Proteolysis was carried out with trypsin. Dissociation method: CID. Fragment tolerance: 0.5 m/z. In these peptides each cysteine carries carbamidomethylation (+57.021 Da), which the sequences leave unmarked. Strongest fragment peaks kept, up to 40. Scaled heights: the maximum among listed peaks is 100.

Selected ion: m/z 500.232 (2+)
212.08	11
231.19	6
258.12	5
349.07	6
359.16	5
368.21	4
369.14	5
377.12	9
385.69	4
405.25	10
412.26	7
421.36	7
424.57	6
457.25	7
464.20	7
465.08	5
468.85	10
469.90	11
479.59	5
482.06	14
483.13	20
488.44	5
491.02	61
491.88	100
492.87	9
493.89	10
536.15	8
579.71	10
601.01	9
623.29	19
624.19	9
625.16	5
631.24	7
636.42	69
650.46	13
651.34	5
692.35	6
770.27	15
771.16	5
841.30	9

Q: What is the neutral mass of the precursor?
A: 998.449 Da, the result of (m/z minus 1.00728) times 2.

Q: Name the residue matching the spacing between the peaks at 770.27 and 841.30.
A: Subtraction gives 71.03, which matches the residue mass of alanine (A) (71.04).

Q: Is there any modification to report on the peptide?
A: No modification to report.

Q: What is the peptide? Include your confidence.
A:
- GTAFSMTER - 99%

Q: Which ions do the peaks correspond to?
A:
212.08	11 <b3-H2O>
231.19	6 <none>
258.12	5 <none>
349.07	6 <none>
359.16	5 <b4-H2O>
368.21	4 <none>
369.14	5 <none>
377.12	9 <b4>
385.69	4 <y6²⁺>
405.25	10 <y3>
412.26	7 <none>
421.36	7 <y7²⁺>
424.57	6 <none>
457.25	7 <none>
464.20	7 <b5>
465.08	5 <none>
468.85	10 <none>
469.90	11 <none>
479.59	5 <none>
482.06	14 <none>
483.13	20 <none>
488.44	5 <none>
491.02	61 <p-H2O²⁺>
491.88	100 <none>
492.87	9 <none>
493.89	10 <none>
536.15	8 <y4>
579.71	10 <none>
601.01	9 <none>
623.29	19 <y5>
624.19	9 <y5+i>
625.16	5 <none>
631.24	7 <none>
636.42	69 <none>
650.46	13 <none>
651.34	5 <none>
692.35	6 <none>
770.27	15 <y6>
771.16	5 <y6+i>
841.30	9 <y7>

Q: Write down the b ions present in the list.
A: b4 and b5.

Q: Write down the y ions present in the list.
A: y3, y4, y5, y6 and y7.